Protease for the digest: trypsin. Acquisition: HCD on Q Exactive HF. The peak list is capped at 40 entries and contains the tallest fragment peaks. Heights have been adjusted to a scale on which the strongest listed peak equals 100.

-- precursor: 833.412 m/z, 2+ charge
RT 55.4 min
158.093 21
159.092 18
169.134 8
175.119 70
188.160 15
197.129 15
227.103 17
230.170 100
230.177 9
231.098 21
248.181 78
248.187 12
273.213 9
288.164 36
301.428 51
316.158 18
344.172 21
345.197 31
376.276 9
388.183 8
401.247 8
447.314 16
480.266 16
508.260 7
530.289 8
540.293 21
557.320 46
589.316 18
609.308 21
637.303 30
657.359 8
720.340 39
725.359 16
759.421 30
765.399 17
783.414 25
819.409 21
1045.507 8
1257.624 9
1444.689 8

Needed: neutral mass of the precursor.
Result 1664.809 Da; calc: (m/z − 1.00728) × 2.

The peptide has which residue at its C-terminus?
R (arginine).

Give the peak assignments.
158.093 [y1-NH3] | 159.092 [W immonium] | 175.119 [y1] | 230.170 [tag ion] | 344.172 [y2-NH3] | 345.197 [b1] | 480.266 [a2] | 508.260 [b2] | 540.293 [y4-NH3] | 557.320 [y4] | 609.308 [a3] | 637.303 [b3] | 720.340 [b4-CH4SO] | 765.399 [y6-H2O] | 783.414 [y6] | 819.409 [b5-CH4SO] | 1045.507 [b7-CH4SO] | 1257.624 [y10-CH4SO]

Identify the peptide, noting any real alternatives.
[+229.1629]-DYEM[+15.9949]VPEPVWR (0.99)